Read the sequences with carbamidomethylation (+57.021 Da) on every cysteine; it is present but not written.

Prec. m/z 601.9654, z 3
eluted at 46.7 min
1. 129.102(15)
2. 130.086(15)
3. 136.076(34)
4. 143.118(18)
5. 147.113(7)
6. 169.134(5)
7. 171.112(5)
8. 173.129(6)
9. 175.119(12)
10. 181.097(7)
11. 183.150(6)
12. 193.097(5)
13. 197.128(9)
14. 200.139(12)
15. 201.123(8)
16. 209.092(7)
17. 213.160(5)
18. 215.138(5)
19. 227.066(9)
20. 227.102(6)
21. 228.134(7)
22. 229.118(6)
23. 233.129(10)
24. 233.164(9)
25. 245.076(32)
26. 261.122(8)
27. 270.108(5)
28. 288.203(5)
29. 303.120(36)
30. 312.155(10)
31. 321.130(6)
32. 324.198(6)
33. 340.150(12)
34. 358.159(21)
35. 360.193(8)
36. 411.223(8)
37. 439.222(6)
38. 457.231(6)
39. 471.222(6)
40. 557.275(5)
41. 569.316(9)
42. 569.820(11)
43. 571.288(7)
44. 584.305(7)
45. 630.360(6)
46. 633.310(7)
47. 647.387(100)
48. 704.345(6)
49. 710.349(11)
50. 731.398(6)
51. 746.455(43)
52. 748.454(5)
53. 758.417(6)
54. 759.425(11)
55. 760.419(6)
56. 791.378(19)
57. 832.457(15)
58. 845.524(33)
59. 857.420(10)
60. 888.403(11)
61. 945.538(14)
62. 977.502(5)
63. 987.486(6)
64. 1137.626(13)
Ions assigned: y1 (147.113), y4 (571.288), y7 (888.403), y8 (987.486), b2 (171.112), y1-H2O (129.102), y1-NH3 (130.086), a2 (143.118), imm. Y (136.076)
Call: GIEGTVPYVTTDYNFK
Certainty: good
Modified residues: none
Calculated mass: 1802.8727 Da
Share of listed intensity explained: 15%
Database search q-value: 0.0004
Protein match: Polynucleotide 5'-hydroxyl-kinase NOL9 (NOL9, Q5SY16)
Residues: 655-670
Observed mass: 1802.874 Da

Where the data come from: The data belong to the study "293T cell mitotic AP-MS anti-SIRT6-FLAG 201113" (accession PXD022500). The sample under study is from Homo sapiens. The study asks how SIRT6 and the anaphase-promoting complex (APC/C) regulate each other during mitosis. HEK293T cells stably expressing FLAG-tagged SIRT6 or an empty vector were arrested in mitosis with paclitaxel, and anti-FLAG immunoprecipitates were analysed by affinity purification mass spectrometry to find SIRT6 interaction partners. Experimental condition: strain: HEK293T; material: cells; treatment: paclitaxel (mitotic arrest); time: mitosis; medium: DMEM with 10% fetal bovine serum; extract: anti-FLAG immunoprecipitation, in-gel digest. Proteolysis: trypsin. Instrument: Q Exactive HF (fragmentation by HCD).